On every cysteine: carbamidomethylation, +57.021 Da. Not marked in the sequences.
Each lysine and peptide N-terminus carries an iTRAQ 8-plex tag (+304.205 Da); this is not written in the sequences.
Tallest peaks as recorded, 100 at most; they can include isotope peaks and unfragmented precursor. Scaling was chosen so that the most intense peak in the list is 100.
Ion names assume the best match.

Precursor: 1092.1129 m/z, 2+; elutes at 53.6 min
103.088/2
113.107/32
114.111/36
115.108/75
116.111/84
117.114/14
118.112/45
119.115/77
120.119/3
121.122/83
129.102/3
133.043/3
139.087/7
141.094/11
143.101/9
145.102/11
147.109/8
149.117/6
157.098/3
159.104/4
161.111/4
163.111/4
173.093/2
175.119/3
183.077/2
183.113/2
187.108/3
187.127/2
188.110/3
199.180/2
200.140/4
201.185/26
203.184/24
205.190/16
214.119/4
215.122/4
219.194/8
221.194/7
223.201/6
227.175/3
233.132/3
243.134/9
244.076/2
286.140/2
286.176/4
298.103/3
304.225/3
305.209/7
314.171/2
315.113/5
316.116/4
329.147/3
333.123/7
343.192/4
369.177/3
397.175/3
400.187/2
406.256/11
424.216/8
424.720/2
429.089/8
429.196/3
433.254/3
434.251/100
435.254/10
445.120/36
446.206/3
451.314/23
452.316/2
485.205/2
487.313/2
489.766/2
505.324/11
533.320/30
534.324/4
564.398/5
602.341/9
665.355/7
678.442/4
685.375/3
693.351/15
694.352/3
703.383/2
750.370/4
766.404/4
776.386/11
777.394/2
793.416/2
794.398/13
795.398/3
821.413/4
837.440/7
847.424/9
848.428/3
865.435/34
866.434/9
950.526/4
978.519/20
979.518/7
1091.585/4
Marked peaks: [(451.31, "y1"), (564.40, "y2"), (678.44, "y3"), (434.25, "b1"), (533.32, "b2"), (693.35, "b3"), (794.40, "b4"), (865.44, "b5"), (978.52, "b6"), (776.39, "b4-H2O"), (847.42, "b5-H2O"), (406.26, "a1"), (505.32, "a2"), (665.36, "a3"), (766.40, "a4"), (837.44, "a5"), (950.53, "a6"), (173.09, "internal-TA"), (199.18, "internal-LL-CO"), (214.12, "internal-VN"), (227.18, "internal-LL"), (243.13, "internal-LE"), (286.14, "internal-ADV"), (286.18, "internal-TAL"), (298.10, "internal-EAD-H2O"), (314.17, "internal-LEA"), (315.11, "internal-CTA-H2O"), (316.12, "internal-EAD"), (329.15, "internal-DVN"), (333.12, "internal-CTA"), (400.19, "internal-ADVN"), (429.20, "internal-LEAD"), (446.21, "internal-CTAL"), (133.04, "Imm-C(cam)"), (305.21, "whole tag"), (113.11, "tag reporter"), (114.11, "tag reporter"), (115.11, "tag reporter"), (116.11, "tag reporter"), (117.11, "tag reporter"), (118.11, "tag reporter"), (119.12, "tag reporter"), (120.12, "tag reporter"), (121.12, "tag reporter"), (435.25, "b1 13C"), (452.32, "y1 13C"), (534.32, "b2 13C"), (694.35, "b3 13C"), (777.39, "b4-H2O 13C"), (795.40, "b4 13C"), (848.43, "b5-H2O 13C"), (866.43, "b5 13C"), (979.52, "b6 13C")]
Suggested sequence: EVCTALLEADVNIK (prob. 0.99)
Backbone bonds with an ion: 9 of 13; Neutral mass: 2182.211 Da

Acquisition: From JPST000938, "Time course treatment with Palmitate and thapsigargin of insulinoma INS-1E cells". Source species: Rattus rattus. Proteins digested, iTRAQ 8-plex labelled, pooled, fractionated by liquid chromatography (fractions each run separately), analysed by LC-MS/MS on LTQ Orbitrap Velos. Conditions of this sample: material: INS-1E insulinoma cells; strain: INS-1E. The digest was prepared with trypsin. Spectra were recorded on LTQ Orbitrap Velos using HCD fragmentation.